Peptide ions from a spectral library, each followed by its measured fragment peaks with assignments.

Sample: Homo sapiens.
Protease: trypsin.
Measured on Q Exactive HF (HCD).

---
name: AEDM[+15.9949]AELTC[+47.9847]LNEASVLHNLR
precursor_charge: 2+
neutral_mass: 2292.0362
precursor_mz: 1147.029
ions:
- [175.1192, 160, "y1"]
- [201.0864, 34, "b2"]
- [219.0791, 29, "int. M[+15.9949]A"]
- [263.0699, 133, "int. DM[+15.9949]"]
- [288.2029, 70, "y2"]
- [316.1137, 91, "b3"]
- [331.2080, 35]
- [334.1076, 84, "int. DM[+15.9949]A"]
- [348.1230, 63, "int. M[+15.9949]AE"]
- [374.1014, 62, "int. EDM[+15.9949]-18"]
- [392.1145, 29, "int. EDM[+15.9949]"]
- [402.2439, 117, "y3"]
- [435.1595, 23]
- [445.1400, 29, "b4-18"]
- [461.2097, 26, "int. M[+15.9949]AEL"]
- [463.1497, 217, "b4"]
- [470.1898, 65, "b5-64"]
- [506.1895, 55, "a5"]
- [534.1879, 142, "b5"]
- [539.3069, 274, "y4"]
- [574.1846, 65]
- [576.2319, 34]
- [599.2313, 106, "b6-64"]
- [645.2277, 61, "b6-18"]
- [652.3884, 387, "y5"]
- [663.2272, 212, "b6"]
- [712.3103, 65, "b7-64"]
- [751.4656, 194, "y6"]
- [758.3080, 22, "b7-18"]
- [776.3103, 136, "b7"]
- [777.3234, 34]
- [795.3592, 29]
- [813.3599, 22, "b8-64"]
- [838.4900, 563, "y7"]
- [845.3385, 54]
- [859.3497, 117, "b8-18"]
- [877.3629, 152, "b8"]
- [909.5274, 565, "y8"]
- [909.7328, 26]
- [928.3718, 76]
- [975.0038, 28]
- [978.4932, 23]
- [1020.5398, 32]
- [1038.5682, 329, "y9"]
- [1059.4672, 28]
- [1124.6177, 26]
- [1134.5972, 55, "y10-18"]
- [1135.5923, 122, "y10-17"]
- [1152.6125, 999, "y10"]
- [1248.6705, 26, "y11-17"]
- [1249.6697, 26, "y11-17 iso1"]
- [1265.6981, 297, "y11"]
- [1338.6339, 24]
- [1399.6576, 31, "y12-17"]
- [1416.6896, 211, "y12"]
- [1500.7076, 31, "y13-17"]
- [1517.7263, 172, "y13"]
- [1538.7495, 22]
- [1613.7957, 33, "y14-17"]
- [1630.8076, 114, "y14"]
- [1631.8439, 111]
- [1734.8397, 28]
- [1759.8531, 35, "y15"]
- [1830.8784, 27, "y16"]
Assignment confidence: fairly confident